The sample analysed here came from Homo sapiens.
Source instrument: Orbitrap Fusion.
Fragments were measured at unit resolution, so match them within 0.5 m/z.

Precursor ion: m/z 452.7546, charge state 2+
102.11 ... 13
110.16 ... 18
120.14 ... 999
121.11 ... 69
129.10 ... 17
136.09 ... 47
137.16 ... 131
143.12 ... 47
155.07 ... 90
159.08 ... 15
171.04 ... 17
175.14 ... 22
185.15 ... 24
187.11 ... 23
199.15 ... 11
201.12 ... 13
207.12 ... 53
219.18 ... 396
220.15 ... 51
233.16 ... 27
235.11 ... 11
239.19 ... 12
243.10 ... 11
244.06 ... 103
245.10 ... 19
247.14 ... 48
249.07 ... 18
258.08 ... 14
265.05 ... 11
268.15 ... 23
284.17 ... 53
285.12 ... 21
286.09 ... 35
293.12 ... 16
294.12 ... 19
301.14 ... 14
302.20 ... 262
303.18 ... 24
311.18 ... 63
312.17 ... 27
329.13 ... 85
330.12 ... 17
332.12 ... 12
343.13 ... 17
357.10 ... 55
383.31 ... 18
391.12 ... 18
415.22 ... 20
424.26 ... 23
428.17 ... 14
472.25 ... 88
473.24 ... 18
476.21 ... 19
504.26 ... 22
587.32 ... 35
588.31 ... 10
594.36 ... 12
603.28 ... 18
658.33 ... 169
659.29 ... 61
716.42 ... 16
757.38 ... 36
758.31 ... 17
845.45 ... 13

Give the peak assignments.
{"y1 +K[+8.0142]": 155.07, "y2 +F": 302.20, "y4 +GI": 472.25, "y5 +D": 587.32, "y6 +A": 658.33, "y7 +V": 757.38, "b2 +FV": 247.14, "y1-H2O": 137.16, "y2-H2O": 284.17, "a2": 219.18, "y4 iso1": 473.24, "y5 iso1": 588.31, "y6 iso1": 659.29, "y7 iso1": 758.31}

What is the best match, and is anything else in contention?
FVADGIFK[+8.0142]
P(correct): 99%